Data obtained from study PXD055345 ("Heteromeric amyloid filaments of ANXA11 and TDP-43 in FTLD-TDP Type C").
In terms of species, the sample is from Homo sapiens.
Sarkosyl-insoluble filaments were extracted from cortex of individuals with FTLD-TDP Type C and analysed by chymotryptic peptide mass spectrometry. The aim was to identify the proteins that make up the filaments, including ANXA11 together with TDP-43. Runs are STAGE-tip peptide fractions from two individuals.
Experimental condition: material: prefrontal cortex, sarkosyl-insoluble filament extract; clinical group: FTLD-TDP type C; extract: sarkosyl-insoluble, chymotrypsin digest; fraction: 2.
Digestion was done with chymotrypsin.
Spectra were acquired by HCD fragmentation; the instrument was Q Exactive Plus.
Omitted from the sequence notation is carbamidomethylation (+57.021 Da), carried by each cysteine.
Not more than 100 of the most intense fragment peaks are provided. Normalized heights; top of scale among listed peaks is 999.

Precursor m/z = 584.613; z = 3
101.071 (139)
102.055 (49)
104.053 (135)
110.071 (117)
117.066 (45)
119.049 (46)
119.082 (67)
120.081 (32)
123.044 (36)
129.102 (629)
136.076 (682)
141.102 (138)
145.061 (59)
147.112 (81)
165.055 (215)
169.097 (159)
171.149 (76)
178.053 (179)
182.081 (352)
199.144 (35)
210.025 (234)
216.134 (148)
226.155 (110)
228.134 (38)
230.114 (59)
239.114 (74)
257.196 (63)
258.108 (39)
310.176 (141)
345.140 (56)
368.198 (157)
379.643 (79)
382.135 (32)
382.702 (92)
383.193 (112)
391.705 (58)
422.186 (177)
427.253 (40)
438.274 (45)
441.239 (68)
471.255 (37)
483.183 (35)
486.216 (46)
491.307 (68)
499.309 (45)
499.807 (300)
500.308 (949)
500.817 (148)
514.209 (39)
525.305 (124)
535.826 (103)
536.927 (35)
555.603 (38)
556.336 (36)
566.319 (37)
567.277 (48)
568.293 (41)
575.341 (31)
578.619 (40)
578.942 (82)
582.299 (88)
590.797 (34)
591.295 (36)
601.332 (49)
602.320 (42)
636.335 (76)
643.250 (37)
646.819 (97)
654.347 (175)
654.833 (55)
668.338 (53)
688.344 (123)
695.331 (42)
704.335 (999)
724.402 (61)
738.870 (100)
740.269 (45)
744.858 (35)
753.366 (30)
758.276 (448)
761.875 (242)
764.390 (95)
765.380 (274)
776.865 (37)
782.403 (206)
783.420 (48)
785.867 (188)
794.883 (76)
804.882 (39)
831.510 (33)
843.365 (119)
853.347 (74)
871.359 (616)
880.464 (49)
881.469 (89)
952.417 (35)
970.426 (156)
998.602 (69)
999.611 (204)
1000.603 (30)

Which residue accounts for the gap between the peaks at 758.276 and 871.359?
Gap: 113.083 | Match: leucine or isoleucine (L/I) | Residue mass: 113.084

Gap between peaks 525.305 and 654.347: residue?
A gap of 129.042 fits glutamate (E), residue mass 129.043.

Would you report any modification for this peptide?
No, none.

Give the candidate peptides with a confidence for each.
SGMTHEDIVQESKKY, near certain, 99%

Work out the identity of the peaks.
| m/z | ion |
|---|---|
| 101.071 | imm(Q) |
| 102.055 | imm(E) |
| 104.053 | imm(M) |
| 110.071 | imm(H) |
| 117.066 | a(2) |
| 136.076 | imm(Y) |
| 145.061 | b(2) |
| 182.081 | y(1) |
| 310.176 | y(2) |
| 345.140 | internal-QES |
| 379.643 | b(7)++ |
| 382.135 | internal-HED |
| 382.702 | y(6)-H2O++ |
| 383.193 | y(6)-NH3++ |
| 391.705 | y(6)++ |
| 438.274 | y(3) |
| 441.239 | y(7)++ |
| 483.183 | internal-THED |
| 486.216 | a(5) |
| 514.209 | b(5) |
| 525.305 | y(4) |
| 555.603 | y(14)+++ |
| 578.942 | precursor-NH3+++ |
| 636.335 | y(5)-H2O |
| 643.250 | b(6) |
| 654.347 | y(5) |
| 688.344 | y(11)++ |
| 738.870 | y(12)++ |
| 740.269 | b(7)-H2O |
| 758.276 | b(7) |
| 764.390 | y(6)-H2O |
| 765.380 | y(6)-NH3 |
| 782.403 | y(6) |
| 843.365 | a(8) |
| 853.347 | b(8)-H2O |
| 871.359 | b(8) |
| 881.469 | y(7) |
| 952.417 | b(9)-H2O |
| 970.426 | b(9) |